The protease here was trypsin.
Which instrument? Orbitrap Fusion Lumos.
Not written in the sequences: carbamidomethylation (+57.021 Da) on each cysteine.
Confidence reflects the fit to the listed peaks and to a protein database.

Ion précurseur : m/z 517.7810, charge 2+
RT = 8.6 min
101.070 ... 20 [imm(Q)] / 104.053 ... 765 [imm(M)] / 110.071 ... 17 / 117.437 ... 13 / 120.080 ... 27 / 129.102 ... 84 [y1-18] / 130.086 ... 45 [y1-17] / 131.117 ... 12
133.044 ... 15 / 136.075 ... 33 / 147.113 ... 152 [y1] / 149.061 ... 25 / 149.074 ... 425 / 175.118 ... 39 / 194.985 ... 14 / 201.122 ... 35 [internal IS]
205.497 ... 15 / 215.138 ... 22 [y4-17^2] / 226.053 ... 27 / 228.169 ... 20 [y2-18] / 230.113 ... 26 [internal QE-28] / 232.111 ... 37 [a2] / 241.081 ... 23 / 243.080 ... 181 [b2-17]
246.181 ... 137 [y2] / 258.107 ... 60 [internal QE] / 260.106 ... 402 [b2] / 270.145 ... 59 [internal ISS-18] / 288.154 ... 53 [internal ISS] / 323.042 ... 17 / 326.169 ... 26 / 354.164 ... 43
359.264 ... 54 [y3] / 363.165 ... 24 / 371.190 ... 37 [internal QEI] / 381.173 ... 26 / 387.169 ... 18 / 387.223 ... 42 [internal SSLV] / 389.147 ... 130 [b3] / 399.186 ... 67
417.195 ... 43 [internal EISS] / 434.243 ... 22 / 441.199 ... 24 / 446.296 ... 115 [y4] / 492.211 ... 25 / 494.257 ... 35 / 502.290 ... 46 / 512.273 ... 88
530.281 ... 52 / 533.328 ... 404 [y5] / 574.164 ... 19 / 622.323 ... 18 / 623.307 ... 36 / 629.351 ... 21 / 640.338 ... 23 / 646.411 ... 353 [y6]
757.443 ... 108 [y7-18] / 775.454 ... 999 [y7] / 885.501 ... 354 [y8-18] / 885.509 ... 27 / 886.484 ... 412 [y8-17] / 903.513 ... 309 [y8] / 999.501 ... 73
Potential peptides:
- MQEISSLVK	99%
Chemical formula: C44H79N11O15S | Calculated monoisotopic mass: 1033.5478 Da | Error: -0.3 ppm | Bond coverage: 8 of 8 | Measured neutral mass: 1033.547 Da | Order not shown by the fragments: none